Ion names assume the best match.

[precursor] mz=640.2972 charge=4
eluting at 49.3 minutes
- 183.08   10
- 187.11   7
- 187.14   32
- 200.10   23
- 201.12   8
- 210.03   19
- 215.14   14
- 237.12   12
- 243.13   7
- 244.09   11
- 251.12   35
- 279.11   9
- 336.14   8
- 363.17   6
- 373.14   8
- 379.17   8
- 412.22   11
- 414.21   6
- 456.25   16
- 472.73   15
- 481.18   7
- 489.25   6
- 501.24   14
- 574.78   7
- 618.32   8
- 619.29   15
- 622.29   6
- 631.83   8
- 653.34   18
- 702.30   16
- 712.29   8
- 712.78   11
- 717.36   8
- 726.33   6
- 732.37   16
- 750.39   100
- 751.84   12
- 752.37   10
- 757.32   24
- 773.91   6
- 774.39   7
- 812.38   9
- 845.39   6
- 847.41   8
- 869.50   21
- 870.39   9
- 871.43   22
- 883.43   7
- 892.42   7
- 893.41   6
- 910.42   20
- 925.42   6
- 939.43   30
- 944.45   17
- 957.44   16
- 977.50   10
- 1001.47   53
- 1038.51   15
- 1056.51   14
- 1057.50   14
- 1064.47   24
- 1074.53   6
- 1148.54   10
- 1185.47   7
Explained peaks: y6+ 653.34, y7+ +P 750.39, y8+ +C[Carbamidomethyl] 910.42, y9+ +F 1057.50, y13++ 702.30, y14++ +V 751.84, b3+ +YLH 414.21, b6+ +NNN[Deamidated] 757.32, b6++ 379.17, b8+ +IS 957.44, b9+ +V 1056.51, y7-H2O+ 732.37, y20-NH3++ 1064.47, b8-H2O+ 939.43, b9-H2O+ 1038.51, int(HNNN[Deamidated]) 481.18
Rank 1: YLHNNN[Deamidated]ISVVGSSDFC[Carbamidomethyl]PPGHNTK, probability 45% or YLHNN[Deamidated]NISVVGSSDFC[Carbamidomethyl]PPGHNTK, probability 25% or YLHN[Deamidated]NNISVVGSSDFC[Carbamidomethyl]PPGHNTK, probability 20%
Positional isomers that this scan does not fully resolve.

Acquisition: The sample comes from Homo sapiens. Sample details: material: lung tissue; clinical group: lung adenocarcinoma tumor; method: nanoLC-MS/MS, Q Exactive Plus, data-dependent, label-free. Precursors were fragmented using HCD.